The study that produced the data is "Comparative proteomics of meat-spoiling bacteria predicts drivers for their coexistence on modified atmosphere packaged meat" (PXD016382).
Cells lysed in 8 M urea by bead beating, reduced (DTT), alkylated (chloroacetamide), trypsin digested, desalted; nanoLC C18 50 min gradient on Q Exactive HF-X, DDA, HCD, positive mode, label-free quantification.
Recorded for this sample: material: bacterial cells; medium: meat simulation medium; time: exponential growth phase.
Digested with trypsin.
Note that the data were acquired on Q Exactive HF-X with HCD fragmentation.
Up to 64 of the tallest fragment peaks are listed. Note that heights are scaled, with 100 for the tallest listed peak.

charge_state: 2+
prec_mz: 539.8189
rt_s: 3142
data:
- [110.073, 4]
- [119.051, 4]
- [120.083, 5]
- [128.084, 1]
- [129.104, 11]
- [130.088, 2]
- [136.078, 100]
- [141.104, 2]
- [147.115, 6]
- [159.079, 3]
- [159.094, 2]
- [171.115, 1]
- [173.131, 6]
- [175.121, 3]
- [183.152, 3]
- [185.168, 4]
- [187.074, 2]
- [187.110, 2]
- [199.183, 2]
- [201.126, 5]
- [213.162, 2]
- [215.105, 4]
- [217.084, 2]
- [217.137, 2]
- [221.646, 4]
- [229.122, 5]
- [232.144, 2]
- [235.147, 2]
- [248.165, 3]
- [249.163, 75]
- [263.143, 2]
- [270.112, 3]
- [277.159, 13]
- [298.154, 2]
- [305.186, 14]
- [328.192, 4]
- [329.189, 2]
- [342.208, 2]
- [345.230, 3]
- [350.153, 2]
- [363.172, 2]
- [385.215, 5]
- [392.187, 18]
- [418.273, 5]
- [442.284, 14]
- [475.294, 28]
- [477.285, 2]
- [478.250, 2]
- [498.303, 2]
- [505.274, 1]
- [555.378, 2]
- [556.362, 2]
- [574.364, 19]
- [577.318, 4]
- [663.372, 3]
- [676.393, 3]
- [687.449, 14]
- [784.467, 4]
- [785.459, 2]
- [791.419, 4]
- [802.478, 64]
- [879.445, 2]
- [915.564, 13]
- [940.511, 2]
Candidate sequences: {"YLDLVGLGTK": "99%"}
PTMs: none
Calculated mass: 1077.6070 Da
Mass error: +15.0 ppm
Explained intensity: 80%
Bond coverage: 9 of 9
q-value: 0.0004
Observed mass: 1077.623 Da
Order taken from the database: none
What each peak is: 136.078 immonium Y | 249.163 a2 | 802.478 y8 | 475.294 y5 | 574.364 y6 | 392.187 b3 | 687.449 y7 | 305.186 y3 | 277.159 b2 | 915.564 y9 | 129.104 y1-H2O | 147.115 y1 | 418.273 y4 | 229.122 int(LD) | 201.126 int(LD-CO) | 385.215 int(DLVG) | 328.192 int(DLV) | 185.168 int(LV-CO) | 784.467 y8-H2O | 159.079 int(GT) | 248.165 y2 | 130.088 y1-NH3 | 342.208 int(LDL) | 213.162 int(LV) | 785.459 y8-NH3 | 329.189 int(GLGT) | 505.274 b4 | 171.115 int(GL)